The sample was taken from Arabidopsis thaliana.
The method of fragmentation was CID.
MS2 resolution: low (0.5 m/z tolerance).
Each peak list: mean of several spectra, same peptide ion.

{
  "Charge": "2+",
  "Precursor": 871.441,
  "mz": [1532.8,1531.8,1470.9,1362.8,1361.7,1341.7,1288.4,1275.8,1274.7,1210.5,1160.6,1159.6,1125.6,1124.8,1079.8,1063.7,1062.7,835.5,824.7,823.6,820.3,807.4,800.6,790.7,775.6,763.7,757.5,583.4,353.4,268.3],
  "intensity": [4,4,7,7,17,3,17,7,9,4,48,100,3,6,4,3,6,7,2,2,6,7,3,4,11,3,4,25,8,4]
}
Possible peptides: {"PLGLSDPEGTGGFIEPR": 0.99}
Monoisotopic mass: 1740.8683 Da; Bonds covered: 9 of 16; Source protein: Photosystem I chlorophyll a/b-binding protein 3-1, chloroplastic (LHCA3, Q9SY97); Residues: 78-94; Organism: Arabidopsis thaliana; Stretches of unproven order: P1-L2, E8-T10, G11-I14, P16-R17
Fragment ions: 268.3 [b3]; 353.4 [a4]; 583.4 [b6]; 775.6 [y7]; 1062.7 [y10]; 1159.6 [y11]; 1160.6 [y11 iso1]; 1274.7 [y12]; 1275.8 [y12 iso1]; 1341.7 [b14]; 1361.7 [y13]; 1362.8 [y13 iso1]; 1470.9 [b15]; 1531.8 [y15]; 1532.8 [y15 iso1]